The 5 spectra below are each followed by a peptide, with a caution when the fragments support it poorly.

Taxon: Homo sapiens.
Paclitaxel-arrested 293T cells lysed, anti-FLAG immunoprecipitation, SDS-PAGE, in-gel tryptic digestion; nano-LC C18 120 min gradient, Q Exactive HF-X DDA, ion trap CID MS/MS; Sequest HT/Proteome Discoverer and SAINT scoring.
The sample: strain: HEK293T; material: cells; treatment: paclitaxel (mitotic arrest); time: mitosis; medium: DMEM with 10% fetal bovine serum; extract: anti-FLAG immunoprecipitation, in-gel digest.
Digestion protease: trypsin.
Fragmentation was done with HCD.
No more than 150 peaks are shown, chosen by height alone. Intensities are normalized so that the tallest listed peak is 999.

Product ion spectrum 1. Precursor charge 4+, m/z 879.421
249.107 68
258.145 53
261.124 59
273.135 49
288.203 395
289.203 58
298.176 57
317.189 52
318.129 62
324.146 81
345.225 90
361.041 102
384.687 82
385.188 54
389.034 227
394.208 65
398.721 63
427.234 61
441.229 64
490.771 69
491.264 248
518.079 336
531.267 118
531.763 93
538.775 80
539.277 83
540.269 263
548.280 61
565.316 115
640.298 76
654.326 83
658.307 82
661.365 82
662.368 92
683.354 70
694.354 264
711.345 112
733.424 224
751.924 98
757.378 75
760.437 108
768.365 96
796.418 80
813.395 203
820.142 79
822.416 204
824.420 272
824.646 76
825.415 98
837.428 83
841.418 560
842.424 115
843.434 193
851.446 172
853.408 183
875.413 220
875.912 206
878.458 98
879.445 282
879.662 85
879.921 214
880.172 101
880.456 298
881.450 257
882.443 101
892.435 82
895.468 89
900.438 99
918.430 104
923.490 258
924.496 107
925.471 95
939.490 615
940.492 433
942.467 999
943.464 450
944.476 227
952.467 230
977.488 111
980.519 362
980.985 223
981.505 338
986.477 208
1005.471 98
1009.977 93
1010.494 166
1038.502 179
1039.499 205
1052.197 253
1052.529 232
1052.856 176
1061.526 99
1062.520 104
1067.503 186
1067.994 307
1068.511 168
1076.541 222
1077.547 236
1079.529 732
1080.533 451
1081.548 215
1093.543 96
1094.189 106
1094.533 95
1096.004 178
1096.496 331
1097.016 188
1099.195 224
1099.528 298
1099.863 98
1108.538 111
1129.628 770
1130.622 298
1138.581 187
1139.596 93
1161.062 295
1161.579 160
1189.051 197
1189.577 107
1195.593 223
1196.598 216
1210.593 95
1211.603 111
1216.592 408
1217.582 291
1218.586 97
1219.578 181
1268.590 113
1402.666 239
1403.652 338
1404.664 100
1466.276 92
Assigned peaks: 288.203 (y2 +LR); 694.354 (y5 +YNE); 841.418 (y6 +F); 942.467 (y7 +T); 1079.529 (y8 +H); 540.269 (y8(2+)); 1216.592 (y9 +H); 1402.666 (y10 +W); 822.416 (y12(2+) +KI); 952.467 (y14(2+) +ME); 1009.977 (y15(2+) +D); 1096.004 (y16(2+) +D[+57.0215]); 1189.051 (y17(2+) +W); 261.124 (b2 +YP); 640.298 (b5 +IEH); 923.490 (b8 +GII); 1138.581 (b10 +TN); 1061.526 (y8-H2O); 1062.520 (y8-NH3); 531.267 (y8-H2O(2+)); 654.326 (b11-NH3(2+)); 842.424 (y6 13C); 924.496 (b8 13C); 943.464 (y7 13C); 944.476 (y7 13C2); 1080.533 (y8 13C); 1096.496 (y16(2+) 13C)
Interpretation: YPIEHGIITNWD[+57.0215]DMEKIWHHTFYNELR
Reliability: 20%
Not ruled out: YPIEHGIITNWDD[+57.0215]MEKIWHHTFYNELR 20%; YPIEHGIITNWDDME[+57.0215]KIWHHTFYNELR 10%; YPIEHGIITNWDDM[+57.0215]EKIWHHTFYNELR 5%
The doubt is over which residue is modified.
Observed mass: 3513.655 Da

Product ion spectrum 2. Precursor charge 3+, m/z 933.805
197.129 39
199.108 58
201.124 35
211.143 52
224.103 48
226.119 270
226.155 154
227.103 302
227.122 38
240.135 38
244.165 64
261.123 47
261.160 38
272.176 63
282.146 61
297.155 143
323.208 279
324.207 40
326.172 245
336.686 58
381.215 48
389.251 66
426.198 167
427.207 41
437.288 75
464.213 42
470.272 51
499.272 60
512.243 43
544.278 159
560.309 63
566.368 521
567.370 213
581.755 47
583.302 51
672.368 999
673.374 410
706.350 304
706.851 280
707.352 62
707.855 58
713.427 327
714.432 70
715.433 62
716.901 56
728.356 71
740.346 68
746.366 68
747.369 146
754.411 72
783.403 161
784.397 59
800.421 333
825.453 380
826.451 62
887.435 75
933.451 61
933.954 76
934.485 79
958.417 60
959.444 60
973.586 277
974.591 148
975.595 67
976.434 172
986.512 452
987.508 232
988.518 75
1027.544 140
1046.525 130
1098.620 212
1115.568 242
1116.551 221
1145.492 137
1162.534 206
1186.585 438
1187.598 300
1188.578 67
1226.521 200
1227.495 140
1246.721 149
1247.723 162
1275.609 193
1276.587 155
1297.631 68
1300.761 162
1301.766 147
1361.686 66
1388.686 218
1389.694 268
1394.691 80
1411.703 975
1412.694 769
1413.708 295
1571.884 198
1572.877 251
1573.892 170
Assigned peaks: 389.251 (y3 +TLR); 672.368 (y6 +PGE); 336.686 (y6(2+)); 800.421 (y7 +Q); 986.512 (y8 +W); 1115.568 (y9 +E); 1186.585 (y10 +A); 1411.703 (y12 +PQ); 706.350 (y12(2+)); 976.434 (b8); 1162.534 (b9 +W); 581.755 (b9(2+)); 1275.609 (b10 +I); 1388.686 (b11 +L); 783.403 (y7-NH3); 1297.631 (y11-NH3); 1394.691 (y12-NH3); 297.155 (b2-H2O); 958.417 (b8-H2O); 1145.492 (b9-NH3); 211.143 (int LP); 226.119 (int PQ); 426.198 (int PQAE); 227.122 (int PQ 13C); 673.374 (y6 13C); 706.851 (y12(2+) 13C); 707.352 (y12(2+) 13C2); 707.855 (y12(2+) 13C3); 987.508 (y8 13C); 988.518 (y8 13C2); 1187.598 (y10 13C); 1389.694 (b11 13C); 1412.694 (y12 13C); 1413.708 (y12 13C2)
Interpretation: EK[+57.0215]FGDQDVWILPQAEWQPGETLR
Reliability: 20%
Not ruled out: E[+57.0215]KFGDQDVWILPQAEWQPGETLR 10%; [+57.0215]-EKFGDQDVWILPQAEWQPGETLR 5%
The doubt is over which residue is modified.
Observed mass: 2798.393 Da

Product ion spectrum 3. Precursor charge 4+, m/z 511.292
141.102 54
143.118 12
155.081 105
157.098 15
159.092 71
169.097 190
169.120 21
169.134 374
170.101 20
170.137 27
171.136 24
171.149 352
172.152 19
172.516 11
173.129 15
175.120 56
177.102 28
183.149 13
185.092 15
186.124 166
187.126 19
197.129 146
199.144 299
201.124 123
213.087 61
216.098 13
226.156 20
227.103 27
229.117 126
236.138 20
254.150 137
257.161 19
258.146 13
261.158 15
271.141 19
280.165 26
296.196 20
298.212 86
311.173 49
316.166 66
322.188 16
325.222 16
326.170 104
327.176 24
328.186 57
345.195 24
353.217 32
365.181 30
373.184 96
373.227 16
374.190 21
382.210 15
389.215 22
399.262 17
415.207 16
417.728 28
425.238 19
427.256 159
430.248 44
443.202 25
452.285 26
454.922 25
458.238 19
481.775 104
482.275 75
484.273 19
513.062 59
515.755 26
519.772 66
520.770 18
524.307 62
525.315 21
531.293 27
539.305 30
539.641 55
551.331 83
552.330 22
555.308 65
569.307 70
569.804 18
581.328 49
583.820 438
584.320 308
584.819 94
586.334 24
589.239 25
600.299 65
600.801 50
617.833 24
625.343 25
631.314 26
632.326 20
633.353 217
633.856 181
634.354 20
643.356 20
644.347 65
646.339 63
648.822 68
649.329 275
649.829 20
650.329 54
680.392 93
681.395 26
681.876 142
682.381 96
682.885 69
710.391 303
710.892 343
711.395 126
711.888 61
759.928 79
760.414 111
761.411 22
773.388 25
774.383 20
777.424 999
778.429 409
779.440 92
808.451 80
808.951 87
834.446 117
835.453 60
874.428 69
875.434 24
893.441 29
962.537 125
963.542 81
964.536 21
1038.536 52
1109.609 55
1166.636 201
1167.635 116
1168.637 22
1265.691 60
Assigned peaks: 551.331 (y4); 777.424 (y6 +PE); 389.215 (y6(2+)); 962.537 (y7 +K[+57.0215]); 481.775 (y7(2+)); 1109.609 (y8 +F); 555.308 (y8(2+)); 1166.636 (y9 +G); 583.820 (y9(2+)); 1265.691 (y10 +V); 633.353 (y10(2+)); 681.876 (y11(2+) +P); 454.922 (y11(3+)); 710.391 (y12(2+) +G); 759.928 (y13(2+) +V); 808.451 (y14(2+) +P); 539.305 (y14(3+)); 199.144 (b2 +VV); 298.212 (b3 +V); 427.256 (b4 +E); 524.307 (b5 +P); 680.392 (b7 +VG); 171.149 (a2); 399.262 (a4); 155.081 (int GP); 157.098 (int VG); 169.134 (int PV-CO); 197.129 (int PV); 201.124 (int VE-CO); 227.103 (int EP); 229.117 (int VE); 254.150 (int PVG); 311.173 (int GPVG); 326.170 (int VEP); 328.186 (int VVE); 353.217 (int VGPV); 425.238 (int VVEP); 430.248 (int FK[+57.0215]P); 586.334 (int PVGFK[+57.0215]); 170.137 (int PV-CO 13C); 172.152 (a2 13C); 327.176 (int VEP 13C); 482.275 (y7(2+) 13C); 525.315 (b5 13C); 539.641 (y14(3+) 13C); 552.330 (y4 13C); 584.320 (y9(2+) 13C); 584.819 (y9(2+) 13C2); 633.856 (y10(2+) 13C); 634.354 (y10(2+) 13C2); 681.395 (b7 13C); 682.381 (y11(2+) 13C); 682.885 (y11(2+) 13C2); 710.892 (y12(2+) 13C); 711.395 (y12(2+) 13C2); 778.429 (y6 13C); 808.951 (y14(2+) 13C); 963.542 (y7 13C); 1167.635 (y9 13C); 1168.637 (y9 13C2)
Interpretation: VVVEPVGPVGFK[+57.0215]PETFRK
Reliability: 65%
Not ruled out: VVVEPVGPVGFKPE[+57.0215]TFRK 5%
The doubt is over which residue is modified.
Observed mass: 2041.139 Da

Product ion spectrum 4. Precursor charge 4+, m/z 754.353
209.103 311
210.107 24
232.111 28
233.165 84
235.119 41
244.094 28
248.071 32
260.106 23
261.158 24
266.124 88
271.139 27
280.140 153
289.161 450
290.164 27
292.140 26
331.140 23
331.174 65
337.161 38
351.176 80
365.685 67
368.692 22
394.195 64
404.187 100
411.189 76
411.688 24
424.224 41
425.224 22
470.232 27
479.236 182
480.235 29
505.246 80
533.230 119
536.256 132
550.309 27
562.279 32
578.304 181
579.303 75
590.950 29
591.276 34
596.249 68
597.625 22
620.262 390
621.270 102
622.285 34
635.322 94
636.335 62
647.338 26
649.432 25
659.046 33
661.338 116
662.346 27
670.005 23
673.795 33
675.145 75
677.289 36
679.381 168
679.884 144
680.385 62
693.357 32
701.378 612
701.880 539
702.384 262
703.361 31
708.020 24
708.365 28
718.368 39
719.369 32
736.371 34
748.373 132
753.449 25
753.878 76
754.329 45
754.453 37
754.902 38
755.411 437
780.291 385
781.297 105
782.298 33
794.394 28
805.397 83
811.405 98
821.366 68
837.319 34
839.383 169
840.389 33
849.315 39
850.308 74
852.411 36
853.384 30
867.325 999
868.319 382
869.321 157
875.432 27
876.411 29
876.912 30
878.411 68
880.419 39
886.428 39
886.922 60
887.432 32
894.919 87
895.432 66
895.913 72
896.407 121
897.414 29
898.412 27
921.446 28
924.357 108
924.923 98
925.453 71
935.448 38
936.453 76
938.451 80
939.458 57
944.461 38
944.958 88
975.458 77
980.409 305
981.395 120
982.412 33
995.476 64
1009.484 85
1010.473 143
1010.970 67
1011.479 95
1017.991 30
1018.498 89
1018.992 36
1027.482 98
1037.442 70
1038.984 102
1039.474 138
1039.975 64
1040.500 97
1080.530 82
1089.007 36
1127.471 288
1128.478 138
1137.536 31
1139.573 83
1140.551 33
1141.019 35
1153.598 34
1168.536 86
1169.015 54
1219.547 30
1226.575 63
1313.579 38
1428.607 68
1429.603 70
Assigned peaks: 289.161 (y2 +NR); 404.187 (y3 +D); 533.230 (y4 +E); 620.262 (y5 +S); 780.291 (y6 +C[+57.0215]); 867.325 (y7 +S); 980.409 (y8 +L); 1127.471 (y9 +F); 1313.579 (y11 +SV); 1428.607 (y12 +D); 1038.984 (y18(2+)); 1168.536 (y20(2+) +C[+57.0215]V); 209.103 (b2 +AH); 280.140 (b3 +A); 351.176 (b4 +A); 479.236 (b5 +Q); 578.304 (b6 +V); 839.383 (b8 +TC[+57.0215]); 938.451 (b9 +V); 1009.484 (b10 +A); 505.246 (b10(2+)); 1080.530 (b11 +A); 894.919 (b17(2+)); 944.461 (b18(2+) +V); 1017.991 (b19(2+) +F); 849.315 (y7-H2O); 850.308 (y7-NH3); 661.338 (b7-H2O); 331.174 (b7-H2O(2+)); 821.366 (b8-H2O); 411.189 (b8-H2O(2+)); 935.448 (b18-H2O(2+)); 550.309 (a6); 232.111 (int C[+57.0215]V-CO); 233.165 (int FL-CO); 248.071 (int SC[+57.0215]); 260.106 (int C[+57.0215]V); 261.158 (int FL); 271.139 (int AAQ); 292.140 (int PH[+57.0215]); 331.140 (int C[+57.0215]VA); 210.107 (b2 13C); 290.164 (y2 13C); 411.688 (b8-H2O(2+) 13C); 480.235 (b5 13C); 579.303 (b6 13C); 621.270 (y5 13C); 662.346 (b7-H2O 13C); 781.297 (y6 13C); 782.298 (y6 13C2); 840.389 (b8 13C); 939.458 (b9 13C); 1128.478 (y9 13C); 1429.603 (y12 13C)
Interpretation: AHAAQVTC[+57.0215]VAASPH[+57.0215]KDSVFLSC[+57.0215]SEDNR
Reliability: 40%
Not ruled out: AHAAQVTC[+57.0215]VAASPHK[+57.0215]DSVFLSC[+57.0215]SEDNR 30%
The doubt is over which residue is modified.
Observed mass: 3013.383 Da

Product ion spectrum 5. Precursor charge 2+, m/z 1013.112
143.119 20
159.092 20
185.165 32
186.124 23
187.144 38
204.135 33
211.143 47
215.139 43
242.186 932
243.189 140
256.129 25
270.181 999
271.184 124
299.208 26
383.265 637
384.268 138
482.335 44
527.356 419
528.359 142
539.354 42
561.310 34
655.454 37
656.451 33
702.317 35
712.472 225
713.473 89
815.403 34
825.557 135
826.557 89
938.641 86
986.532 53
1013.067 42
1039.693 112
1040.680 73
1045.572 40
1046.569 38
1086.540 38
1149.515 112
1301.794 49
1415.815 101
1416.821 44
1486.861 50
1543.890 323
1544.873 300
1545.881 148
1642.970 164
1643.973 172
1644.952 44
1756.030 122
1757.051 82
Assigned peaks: 204.135 (y2 +GK); 527.356 (y5 +PLL); 655.454 (y6 +K); 712.472 (y7 +G); 825.557 (y8 +L); 938.641 (y9 +L); 1039.693 (y10 +T); 1415.815 (y13 +DNF); 1486.861 (y14 +A); 1543.890 (y15 +G); 1642.970 (y16 +V); 1756.030 (y17 +L); 270.181 (b2 +[+57.0215]-VL); 383.265 (b3 +L); 482.335 (b4 +V); 539.354 (b5 +G); 986.532 (b9); 186.124 (y2-H2O); 299.208 (y3-H2O); 242.186 (a2); 187.144 (int TL-CO); 211.143 (int PL); 215.139 (int TL); 243.189 (a2 13C); 271.184 (b2 13C); 384.268 (b3 13C); 528.359 (y5 13C); 713.473 (y7 13C); 826.557 (y8 13C); 1416.821 (y13 13C); 1643.973 (y16 13C)
Interpretation: [+57.0215]-VLLVGADNFTLLGKPLLGK
Reliability: 70%
Not ruled out: none close
Observed mass: 2024.209 Da